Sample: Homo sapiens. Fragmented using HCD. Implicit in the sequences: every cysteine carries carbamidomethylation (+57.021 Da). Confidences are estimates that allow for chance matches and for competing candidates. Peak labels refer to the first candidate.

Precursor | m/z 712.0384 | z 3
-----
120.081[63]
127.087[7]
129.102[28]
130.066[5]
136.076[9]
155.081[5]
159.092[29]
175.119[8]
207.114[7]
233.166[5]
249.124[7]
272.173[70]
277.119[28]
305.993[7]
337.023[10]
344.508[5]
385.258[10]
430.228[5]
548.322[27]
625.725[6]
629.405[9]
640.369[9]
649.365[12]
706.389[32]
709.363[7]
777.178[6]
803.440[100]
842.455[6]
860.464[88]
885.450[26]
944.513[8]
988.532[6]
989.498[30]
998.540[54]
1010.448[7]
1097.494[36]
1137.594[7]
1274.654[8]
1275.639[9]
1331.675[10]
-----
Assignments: 175.119 y1; 272.173 y2; 385.258 y3; 548.322 y4; 649.365 y5; 706.389 y6; 803.440 y7; 860.464 y8; 989.498 y9; 885.450 b8; 998.540 b9; 1274.654 b11; 1331.675 b12; 842.455 y8-H2O; 709.363 y12-H2O^2; 127.087 internal-GP-CO; 155.081 internal-GP; 249.124 internal-FE-CO; 277.119 internal-FE; 120.081 Imm-F; 136.076 Imm-Y; 159.092 Imm-W
Top hit: KVVAGDEWLFEGPGTYIPR
Estimated probability: 99%
Mods: none
Chemical formula: C100H148N24O28
Precursor error: +1.8 ppm
Share of listed intensity explained: 78%
Bond coverage: 11 of 18
From protein: Major vault protein (MVP, Q14764)